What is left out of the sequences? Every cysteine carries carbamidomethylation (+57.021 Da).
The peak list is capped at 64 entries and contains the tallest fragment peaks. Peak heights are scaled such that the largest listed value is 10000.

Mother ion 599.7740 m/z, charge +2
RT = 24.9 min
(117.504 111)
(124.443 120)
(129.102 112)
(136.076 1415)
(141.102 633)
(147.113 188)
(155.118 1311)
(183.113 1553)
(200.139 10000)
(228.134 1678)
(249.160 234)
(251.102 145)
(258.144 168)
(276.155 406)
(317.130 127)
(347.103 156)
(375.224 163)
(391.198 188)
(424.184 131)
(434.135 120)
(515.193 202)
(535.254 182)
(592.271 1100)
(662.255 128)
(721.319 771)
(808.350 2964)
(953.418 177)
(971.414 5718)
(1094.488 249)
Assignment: NIYSEGCVEK
Estimated probability: 99%
Mods: only the fixed ones; Elemental formula: C50H79N13O19S; Error: -0.1 ppm; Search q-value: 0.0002; Source protein: CD63 antigen (CD63, A0A8C0RX07); Protein positions: 507-516; Order taken from the database: N1-I2
Marked peaks: 147.11 is y_1 +K | 276.16 is y_2 +E | 375.22 is y_3 +V | 535.25 is y_4 +C | 592.27 is y_5 +G | 721.32 is y_6 +E | 808.35 is y_7 +S | 971.41 is y_8 +Y | 228.13 is b_2 +NI | 391.20 is b_3 +Y | 129.10 is y_1-H2O | 258.14 is y_2-H2O | 200.14 is a_2 | 251.10 is int. YS | 317.13 is int. GCV | 347.10 is int. EGC | 434.14 is int. SEGC | 136.08 is imm Y

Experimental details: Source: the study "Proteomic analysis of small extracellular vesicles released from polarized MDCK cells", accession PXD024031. The specimen is from Canis lupus familiaris. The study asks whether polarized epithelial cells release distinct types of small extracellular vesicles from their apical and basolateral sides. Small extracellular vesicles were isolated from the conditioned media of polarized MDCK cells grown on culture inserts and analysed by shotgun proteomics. Sample conditions: strain: MDCK; material: small extracellular vesicles (100,000 g pellet) from conditioned medium; medium: culture medium without fetal bovine serum. Protein digestion was performed with trypsin. Measurements were performed with Q Exactive as the instrument.